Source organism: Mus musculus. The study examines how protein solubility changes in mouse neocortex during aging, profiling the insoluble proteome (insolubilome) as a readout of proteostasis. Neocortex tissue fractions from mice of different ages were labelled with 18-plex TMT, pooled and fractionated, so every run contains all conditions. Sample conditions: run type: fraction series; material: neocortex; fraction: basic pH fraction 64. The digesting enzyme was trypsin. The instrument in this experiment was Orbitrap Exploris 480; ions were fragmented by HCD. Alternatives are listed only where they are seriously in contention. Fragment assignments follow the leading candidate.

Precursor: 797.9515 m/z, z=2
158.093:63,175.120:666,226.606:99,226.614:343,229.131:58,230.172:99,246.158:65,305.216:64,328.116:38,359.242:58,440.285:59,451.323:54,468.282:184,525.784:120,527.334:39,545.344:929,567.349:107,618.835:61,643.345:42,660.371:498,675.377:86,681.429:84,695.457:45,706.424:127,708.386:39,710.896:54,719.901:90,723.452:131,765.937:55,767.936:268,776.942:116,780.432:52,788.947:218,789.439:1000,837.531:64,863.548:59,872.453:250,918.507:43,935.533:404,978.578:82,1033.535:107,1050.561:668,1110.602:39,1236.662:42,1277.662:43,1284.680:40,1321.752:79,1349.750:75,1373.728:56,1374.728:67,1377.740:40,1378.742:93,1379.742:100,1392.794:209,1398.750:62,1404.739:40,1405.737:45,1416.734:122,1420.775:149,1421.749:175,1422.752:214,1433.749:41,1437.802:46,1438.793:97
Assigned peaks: y1 (175.120); y2 (246.158); y3 (359.242); y5 (545.344); y6 (660.371); y8 (872.453); b1 (468.282); b2 (567.349); b3 (723.452); b5 (935.533); b6 (1050.561); b6²⁺ (525.784); b8 (1236.662); b8²⁺ (618.835); b9 (1349.750); b9²⁺ (675.377); b10 (1420.775); b10²⁺ (710.896); y1-NH3 (158.093); y2-NH3 (229.131); y5-H2O (527.334); y6-NH3 (643.345); y10-NH3 (1110.602); b3-NH3 (706.424); b5-NH3 (918.507); b6-NH3 (1033.535); a1 (440.285); a3 (695.457); a9 (1321.752); a10 (1392.794); prec-H2O²⁺ (788.947); prec-NH3²⁺ (789.439); internal PDD (328.116); tag ion (305.216)
Peptide call: [+304.2071]-YVRPDDVSLAR
ID confidence: 0.99
Alternatives: none in contention
Modified residues: a TMTpro tag on the N-terminus | Formula: C64[13C]7H116N18[15N]2O21 | Mass error: +5.3 ppm | Backbone bonds with an ion: 8 of 10 | Neutral mass: 1593.888 Da | Residues whose order the peaks leave open: P4-D5, V7-S8